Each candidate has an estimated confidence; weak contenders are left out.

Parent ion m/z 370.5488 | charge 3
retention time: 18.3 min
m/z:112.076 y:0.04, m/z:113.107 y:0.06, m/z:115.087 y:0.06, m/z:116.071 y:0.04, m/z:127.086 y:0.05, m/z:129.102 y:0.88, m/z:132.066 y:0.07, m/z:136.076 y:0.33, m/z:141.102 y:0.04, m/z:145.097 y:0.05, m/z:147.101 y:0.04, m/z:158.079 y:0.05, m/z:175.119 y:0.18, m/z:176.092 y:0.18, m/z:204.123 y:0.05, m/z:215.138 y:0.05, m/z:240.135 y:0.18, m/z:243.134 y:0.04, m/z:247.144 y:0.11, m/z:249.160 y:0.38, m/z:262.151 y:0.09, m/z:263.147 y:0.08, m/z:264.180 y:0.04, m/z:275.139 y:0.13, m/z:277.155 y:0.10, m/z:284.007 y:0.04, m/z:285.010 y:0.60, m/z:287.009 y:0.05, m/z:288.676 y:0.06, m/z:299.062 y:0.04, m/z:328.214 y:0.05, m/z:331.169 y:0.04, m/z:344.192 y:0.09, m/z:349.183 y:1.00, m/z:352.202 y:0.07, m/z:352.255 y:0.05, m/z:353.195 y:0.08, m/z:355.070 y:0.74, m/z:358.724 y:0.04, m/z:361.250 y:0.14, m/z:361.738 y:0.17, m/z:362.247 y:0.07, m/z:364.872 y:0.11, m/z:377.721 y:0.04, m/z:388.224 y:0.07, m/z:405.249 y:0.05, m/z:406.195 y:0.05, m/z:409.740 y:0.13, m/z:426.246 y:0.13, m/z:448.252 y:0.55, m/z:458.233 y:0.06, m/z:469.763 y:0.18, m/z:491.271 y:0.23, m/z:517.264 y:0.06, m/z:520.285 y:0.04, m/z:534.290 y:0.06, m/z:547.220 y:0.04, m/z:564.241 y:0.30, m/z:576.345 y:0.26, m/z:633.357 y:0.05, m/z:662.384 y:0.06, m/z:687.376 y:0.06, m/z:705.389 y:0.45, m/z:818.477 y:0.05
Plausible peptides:
#1 KYIEKVSSR | 99%
Molecular formula: C49H84N14O15; Mass error: +0.5 ppm; Matched intensity: 49%; Backbone bonds with an ion: 8 of 8; Organism: Homo sapiens; Neutral mass: 1108.625 Da; Residues whose order the peaks leave open: none
Peak identities: y1 (175.119); y2 (262.151); y3 (349.183); y4 (448.252); y5 (576.345); y5 2+ (288.676); y6 (705.389); y6 2+ (353.195); y7 (818.477); y7 2+ (409.740); y8 2+ (491.271); b3 (405.249); b4 (534.290); b5 (662.384); y3-H2O (331.169); y6-H2O (687.376); y6-H2O 2+ (344.192); b2-NH3 (275.139); b3-NH3 (388.224); b4-NH3 (517.264); precursor-NH3 3+ (364.872); internal-IE-CO (215.138); internal-IE (243.134); internal-YI-CO (249.160); internal-YI (277.155); internal-YIE (406.195); imm(Y) (136.076)

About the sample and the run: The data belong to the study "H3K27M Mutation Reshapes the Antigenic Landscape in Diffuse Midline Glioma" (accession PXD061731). Source species: Homo sapiens. Sample conditions: strain: BT245; material: cells; genotype: H3K27M knockout (mutant H3F3A allele disrupted); health: diffuse midline glioma, H3K27-altered; treatment: untreated; medium: tumour stem medium; extract: HLA class I immunoprecipitation (W6/32). Measurement was carried out with no protease digestion. Spectra from Orbitrap Exploris 480, fragmentation method HCD.